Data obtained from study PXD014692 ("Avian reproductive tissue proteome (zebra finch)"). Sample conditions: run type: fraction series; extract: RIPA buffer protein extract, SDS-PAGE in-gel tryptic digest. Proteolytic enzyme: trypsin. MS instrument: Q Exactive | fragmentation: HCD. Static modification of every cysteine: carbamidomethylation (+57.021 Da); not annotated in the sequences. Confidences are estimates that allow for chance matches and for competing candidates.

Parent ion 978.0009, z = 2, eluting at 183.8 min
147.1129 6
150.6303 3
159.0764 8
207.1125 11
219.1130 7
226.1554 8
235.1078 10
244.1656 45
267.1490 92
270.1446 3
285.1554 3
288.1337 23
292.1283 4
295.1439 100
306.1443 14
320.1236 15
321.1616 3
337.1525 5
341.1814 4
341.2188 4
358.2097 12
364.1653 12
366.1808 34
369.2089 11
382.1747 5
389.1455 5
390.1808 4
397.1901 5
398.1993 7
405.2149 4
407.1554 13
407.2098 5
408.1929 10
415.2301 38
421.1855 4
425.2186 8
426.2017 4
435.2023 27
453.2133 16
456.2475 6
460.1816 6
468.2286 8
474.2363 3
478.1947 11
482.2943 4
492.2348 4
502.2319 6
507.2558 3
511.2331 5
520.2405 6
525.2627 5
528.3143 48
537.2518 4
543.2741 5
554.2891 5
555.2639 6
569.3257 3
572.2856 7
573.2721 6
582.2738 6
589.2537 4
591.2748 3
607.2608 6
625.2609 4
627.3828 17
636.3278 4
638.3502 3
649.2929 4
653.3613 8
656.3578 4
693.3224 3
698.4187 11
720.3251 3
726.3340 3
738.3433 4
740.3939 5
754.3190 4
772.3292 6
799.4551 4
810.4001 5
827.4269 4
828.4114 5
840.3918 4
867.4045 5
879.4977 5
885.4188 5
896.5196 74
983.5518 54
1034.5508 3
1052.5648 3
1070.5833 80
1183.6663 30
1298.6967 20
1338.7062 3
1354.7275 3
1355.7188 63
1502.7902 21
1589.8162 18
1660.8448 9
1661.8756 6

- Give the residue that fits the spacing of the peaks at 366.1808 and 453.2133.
  Observed difference: 87.0325. Matching residue: serine (S). Residue mass: 87.0320.

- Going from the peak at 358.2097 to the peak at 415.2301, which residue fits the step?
  They sit 57.0204 apart, and that matches glycine (G) (residue mass 57.0215).

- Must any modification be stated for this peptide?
  Yes, the following: deamidation on N7.

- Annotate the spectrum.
  - 147.1129: y1
- 159.0764: internal-AS
- 207.1125: internal-SF-28
- 219.1130: internal-FA
- 226.1554: y2-18
- 235.1078: internal-SF
- 244.1656: y2
- 267.1490: a2
- 270.1446: internal-PTA
- 285.1554: internal-LGN
- 288.1337: internal-FAS-18
- 292.1283: internal-SFG
- 295.1439: b2
- 306.1443: internal-FAS
- 320.1236: internal-FGN(+0.98)
- 341.1814: y3-17
- 341.2188: internal-AVLG
- 358.2097: y3
- 366.1808: b3
- 398.1993: y4-17
- 407.1554: internal-SFGN(+0.98)
- 415.2301: y4
- 425.2186: a4
- 435.2023: b4-18
- 453.2133: b4
- 482.2943: internal-PTAVL
- 528.3143: y5
- 582.2738: b5-18
- 627.3828: y6
- 698.4187: y7
- 754.3190: b7-18
- 772.3292: b7
- 867.4045: b8-18
- 879.4977: y9-17
- 885.4188: b8
- 896.5196: y9
- 983.5518: y10
- 1052.5648: y11-18
- 1070.5833: y11
- 1183.6663: y12
- 1298.6967: y13
- 1355.7188: y14
- 1502.7902: y15
- 1589.8162: y16
- 1660.8448: y17

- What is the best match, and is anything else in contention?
  * FFASFGN(+0.98)LSSPTAVLGNPK [99%]

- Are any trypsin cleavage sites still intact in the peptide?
  There are none.

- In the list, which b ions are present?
  b2, b3, b4, b7 and b8.

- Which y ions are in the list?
  y1, y2, y3, y4, y5, y6, y7, y9, y10, y11, y12, y13, y14, y15, y16 and y17.